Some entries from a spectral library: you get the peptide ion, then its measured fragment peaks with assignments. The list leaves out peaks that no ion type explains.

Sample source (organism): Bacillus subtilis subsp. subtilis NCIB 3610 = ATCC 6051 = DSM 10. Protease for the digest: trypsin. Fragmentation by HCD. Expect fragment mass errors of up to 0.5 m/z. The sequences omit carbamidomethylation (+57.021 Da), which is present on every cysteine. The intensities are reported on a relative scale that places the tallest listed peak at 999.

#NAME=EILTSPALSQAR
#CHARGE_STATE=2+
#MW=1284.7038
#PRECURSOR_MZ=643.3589
mz	Height	Annotation
215.2	690	a2
225.1	94	b2-H2O
228.1	57	y2-H2O
243.1	422	b2
338.1	105	b3-H2O
356.2	128	b3
371.9	182	y7++
374.2	56	y3
415.3	49	y8++
439.3	85	b4-H2O
457.2	40	b4
461.2	168	y4
526.3	75	b5-H2O
574.2	111	y5
725.3	45	y7-NH3
742.4	999	y7
743.5	273	y7 13C
829.4	468	y8
830.4	125	y8 13C
930.4	495	y9
931.4	167	y9 13C
1043.6	320	y10
1044.7	106	y10 13C
How sure: 99%

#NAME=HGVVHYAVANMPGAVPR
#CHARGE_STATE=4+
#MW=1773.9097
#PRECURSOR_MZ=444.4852
mz	Height	Annotation
265.8	171	b5++
272.2	123	y2
294.2	30	b3
299.0	556	y6++
347.4	413	b6++
371.3	61	y3
383.0	999	b7++
393.3	73	b4
432.6	695	b8++
442.3	123	y4
468.0	536	b9++
499.3	570	y5
500.3	149	y5 13C
525.1	549	b10++
530.2	164	b5
590.5	66	b11++
596.3	664	y6
597.3	252	y6 13C
693.3	38	b6
863.4	30	b8
934.5	38	b9
How sure: 99%

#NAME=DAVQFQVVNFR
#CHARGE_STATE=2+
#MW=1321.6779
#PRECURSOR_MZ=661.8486
mz	Height	Annotation
258.1	136	a3
268.2	114	b3-H2O
286.1	375	b3
322.2	175	y2
414.2	131	b4
419.1	102	y3-NH3
436.2	364	y3
437.1	58	y3 13C
518.2	63	y4-NH3
535.2	598	y4
536.3	93	y4 13C
634.2	491	y5
635.1	172	y5 13C
745.3	115	y6-NH3
762.3	621	y6
763.3	187	y6 13C
909.5	999	y7
910.5	446	y7 13C
1020.5	182	y8-NH3
1021.6	73	y8-NH3 13C
1037.5	550	y8
1038.5	269	y8 13C
How sure: 99%

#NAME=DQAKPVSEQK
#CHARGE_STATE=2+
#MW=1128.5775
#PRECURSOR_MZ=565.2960
mz	Height	Annotation
216.1	50	a2
226.0	58	b2-H2O
227.1	116	b2-NH3
244.2	651	b2
257.1	110	y2-H2O
258.1	235	y2-NH3
275.2	241	y2
297.1	76	b3-H2O
315.1	316	b3
386.1	86	y3-H2O
404.3	78	y3
426.1	67	b4-NH3
491.3	150	y4
498.9	239	y9-H2O++
639.2	50	b6
687.2	999	y6
688.3	215	y6 13C
815.4	189	y7
816.4	54	y7 13C
855.2	81	b8
886.4	253	y8
887.4	131	y8 13C
How sure: 99%

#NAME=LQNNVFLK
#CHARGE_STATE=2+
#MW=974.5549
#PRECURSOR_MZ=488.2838
mz	Height	Annotation
214.1	57	a2
225.2	226	b2-NH3
242.2	385	b2 or y2-H2O
260.2	211	y2
328.2	314	a3
338.2	70	b3-H2O
407.2	373	y3
408.2	67	y3 13C
431.9	114	y7++
506.2	98	y4
569.2	66	b5
620.3	123	y5
699.2	50	b6-NH3
716.3	50	b6
717.3	97	y6-NH3
734.3	999	y6
735.3	291	y6 13C
845.4	445	y7-NH3
846.4	111	y7-NH3 13C
862.3	380	y7
863.4	121	y7 13C
How sure: 99%

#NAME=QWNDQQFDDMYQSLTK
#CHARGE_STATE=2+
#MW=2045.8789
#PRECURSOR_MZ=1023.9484
mz	Height	Annotation
248.2	786	y2
287.2	999	a2
297.1	363	b2-H2O
298.1	701	b2-NH3
315.1	335	b2
361.2	379	y3
411.1	234	b3-H2O
412.1	558	b3-NH3
429.1	160	b3
430.2	191	y4-H2O
448.2	864	y4
449.3	226	y4 13C
526.1	578	b4-H2O
527.1	863	b4-NH3
528.1	346	b4-NH3 13C
544.2	321	b4
576.2	500	y5
577.2	218	y5 13C
654.2	208	b5-H2O
655.2	275	b5-NH3
672.2	167	b5
739.3	454	y6
870.4	319	y7
871.4	209	y7 13C
985.3	273	y8
1100.4	385	y9
1160.4	147	b9-NH3
How sure: 99%